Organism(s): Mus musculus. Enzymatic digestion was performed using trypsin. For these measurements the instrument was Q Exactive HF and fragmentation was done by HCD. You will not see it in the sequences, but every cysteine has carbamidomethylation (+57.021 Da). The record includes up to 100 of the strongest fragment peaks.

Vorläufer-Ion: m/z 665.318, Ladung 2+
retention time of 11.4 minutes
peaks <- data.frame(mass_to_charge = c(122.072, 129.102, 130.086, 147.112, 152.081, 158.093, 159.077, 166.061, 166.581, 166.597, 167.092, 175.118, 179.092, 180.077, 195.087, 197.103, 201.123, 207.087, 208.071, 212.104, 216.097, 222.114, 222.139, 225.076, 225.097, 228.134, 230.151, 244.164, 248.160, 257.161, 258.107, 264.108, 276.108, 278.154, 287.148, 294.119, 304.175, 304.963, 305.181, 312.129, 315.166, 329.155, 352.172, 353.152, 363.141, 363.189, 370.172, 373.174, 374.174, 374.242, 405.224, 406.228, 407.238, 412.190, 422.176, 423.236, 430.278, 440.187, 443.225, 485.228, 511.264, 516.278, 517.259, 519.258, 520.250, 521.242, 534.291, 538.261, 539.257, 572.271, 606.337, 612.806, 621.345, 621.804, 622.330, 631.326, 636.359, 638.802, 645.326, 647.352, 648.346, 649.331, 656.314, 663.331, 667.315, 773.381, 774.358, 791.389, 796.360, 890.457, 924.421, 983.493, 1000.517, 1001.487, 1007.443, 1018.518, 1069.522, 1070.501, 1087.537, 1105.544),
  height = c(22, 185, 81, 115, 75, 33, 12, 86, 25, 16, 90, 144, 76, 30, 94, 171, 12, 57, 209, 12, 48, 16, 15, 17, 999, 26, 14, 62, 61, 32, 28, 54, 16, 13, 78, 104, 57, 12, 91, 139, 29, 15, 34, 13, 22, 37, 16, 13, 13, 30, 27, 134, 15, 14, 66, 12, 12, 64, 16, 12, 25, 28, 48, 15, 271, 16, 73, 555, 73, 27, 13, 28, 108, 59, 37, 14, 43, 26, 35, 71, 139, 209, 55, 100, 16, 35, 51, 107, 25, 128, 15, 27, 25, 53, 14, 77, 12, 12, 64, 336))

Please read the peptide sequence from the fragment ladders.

From precursor m/z 665.318 and charge 2+, the neutral mass comes to 1328.621 Da.

y-ion ladder, read starting at the C-terminus, from H2O plus a proton (19.018):
y1 147.112: +128.094 = K
y2 248.160: +101.048 = T
y3 305.181: +57.021 = G
y4 406.228: +101.047 = T
y5 534.291: +128.063 = Q
y6 663.331: +129.040 = E
y7 791.389: +128.058 = Q
y8 890.457: +99.068 = V
y9 1018.518: +128.061 = Q
y10 1105.544: +87.026 = S
Delta (MH+ - last y): 224.08 = a gap that may be H + S (this step gives no order)

Take a proton (1.007) as the start and read the b series from the N-terminus:
b2 225.097: +224.090 = a gap that may be H + S (this step gives no order)
b3 312.129: +87.032 = S
b4 440.187: +128.058 = Q
b5 539.257: +99.070 = V
b6 667.315: +128.058 = Q
b7 796.360: +129.045 = E
b8 924.421: +128.061 = Q

These steps get as far as (224.090 Da)SQVQEQTGTK, leaving the gaps open.

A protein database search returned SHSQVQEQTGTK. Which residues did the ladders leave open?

SH accounts for the 224.090 gap (calc. 224.091).
The whole peptide comes to 1328.632 Da, against 1328.621 measured.

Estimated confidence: near certain, 99%
Peaks accounted for: 147.112: y1 | 248.160: y2 | 305.181: y3 | 406.228: y4 | 534.291: y5 | 663.331: y6 | 791.389: y7 | 890.457: y8 | 1018.518: y9 | 1105.544: y10 | 621.804: y11^2 | 225.097: b2 | 312.129: b3 | 440.187: b4 | 539.257: b5 | 667.315: b6 | 796.360: b7 | 924.421: b8 | 129.102: y1-H2O | 130.086: y1-NH3 | 230.151: y2-H2O | 516.278: y5-H2O | 517.259: y5-NH3 | 645.326: y6-H2O | 773.381: y7-H2O | 774.358: y7-NH3 | 1001.487: y9-NH3 | 1087.537: y10-H2O | 612.806: y11-H2O^2 | 207.087: b2-H2O | 294.119: b3-H2O | 422.176: b4-H2O | 521.242: b5-H2O | 1007.443: b9-H2O | 197.103: a2 | 511.264: a5 | 656.314: precursor-H2O^2 | 159.077: internal TG | 216.097: internal SQ | 228.134: internal QV | 258.107: internal QE | 315.166: internal SQV | 443.225: internal SQVQ